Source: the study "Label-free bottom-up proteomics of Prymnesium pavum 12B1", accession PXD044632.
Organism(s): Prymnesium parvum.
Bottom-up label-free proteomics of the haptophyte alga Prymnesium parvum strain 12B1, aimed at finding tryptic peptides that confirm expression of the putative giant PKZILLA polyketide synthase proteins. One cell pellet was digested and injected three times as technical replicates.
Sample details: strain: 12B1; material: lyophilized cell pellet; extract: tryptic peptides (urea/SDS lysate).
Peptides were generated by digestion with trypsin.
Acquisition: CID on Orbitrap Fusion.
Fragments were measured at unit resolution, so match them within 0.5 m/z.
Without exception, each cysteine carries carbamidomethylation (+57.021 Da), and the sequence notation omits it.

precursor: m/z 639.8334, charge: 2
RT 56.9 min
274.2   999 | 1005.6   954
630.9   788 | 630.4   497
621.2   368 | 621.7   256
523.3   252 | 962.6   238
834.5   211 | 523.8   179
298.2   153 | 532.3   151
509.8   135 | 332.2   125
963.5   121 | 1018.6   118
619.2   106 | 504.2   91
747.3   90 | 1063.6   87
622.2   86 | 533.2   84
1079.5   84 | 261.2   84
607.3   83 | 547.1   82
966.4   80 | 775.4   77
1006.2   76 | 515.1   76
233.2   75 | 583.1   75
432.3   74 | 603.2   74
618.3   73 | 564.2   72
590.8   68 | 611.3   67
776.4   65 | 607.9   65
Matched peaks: 233.2 is a2, 261.2 is b2, 274.2 is y2, 332.2 is b3, 504.2 is y4, 509.8 is y9(2+), 532.3 is b5, 619.2 is y5, 630.9 is precursor-18(2+), 747.3 is y6, 775.4 is b7, 834.5 is y7, 1005.6 is b9, 1018.6 is y9
Match: LFALSKDDDVR - secure, 99%
Modifications: none
Formula: C56H91N15O19
Theoretical neutral mass: 1277.6616 Da
Error: -7.3 ppm
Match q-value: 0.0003
Protein: 40S ribosomal protein S6 (AB1Y20_010605, A0AB34IP16)
Residues: 146-156
Taxon: Prymnesium parvum
Neutral mass: 1277.652 Da
Order taken from the database: L1-F2, V10-R11